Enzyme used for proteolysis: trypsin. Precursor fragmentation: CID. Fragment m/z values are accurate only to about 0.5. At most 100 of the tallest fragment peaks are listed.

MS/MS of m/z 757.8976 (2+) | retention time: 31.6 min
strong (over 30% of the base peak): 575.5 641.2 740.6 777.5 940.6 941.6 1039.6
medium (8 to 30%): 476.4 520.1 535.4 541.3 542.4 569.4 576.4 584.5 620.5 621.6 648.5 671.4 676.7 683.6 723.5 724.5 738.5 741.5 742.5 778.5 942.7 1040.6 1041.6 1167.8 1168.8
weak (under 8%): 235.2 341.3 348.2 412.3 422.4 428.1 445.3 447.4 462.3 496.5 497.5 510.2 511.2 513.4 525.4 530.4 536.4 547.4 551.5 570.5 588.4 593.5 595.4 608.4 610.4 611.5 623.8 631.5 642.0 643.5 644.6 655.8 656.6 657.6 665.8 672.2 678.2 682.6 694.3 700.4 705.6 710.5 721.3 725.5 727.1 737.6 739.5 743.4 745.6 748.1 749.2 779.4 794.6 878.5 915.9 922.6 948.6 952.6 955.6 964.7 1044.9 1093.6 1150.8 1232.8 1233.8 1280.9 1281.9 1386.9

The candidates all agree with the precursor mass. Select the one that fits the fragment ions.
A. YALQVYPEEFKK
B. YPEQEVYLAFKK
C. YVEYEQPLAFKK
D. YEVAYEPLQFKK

It's A: YALQVYPEEFKK. A count of matched b and y ions gives 18 for A, 3 for B, 3 for C and 5 for D.

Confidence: 0.99
Peak identities: b2 235.2, y3 422.4, b4 476.4, a5 547.4, y4 551.5, b5 575.5, b5 M+1 576.4, y9++ 584.5, y10++ 641.2, y11++ 676.7, a6 710.5, b6 738.5, b6 M+1 739.5, y6 777.5, y6 M+1 778.5, y7-H2O 922.6, y7 940.6, y7 M+1 941.6, b8 964.7, y8 1039.6, y8 M+1 1040.6, b9 1093.6, y9-NH3 1150.8, y9 1167.8, y9 M+1 1168.8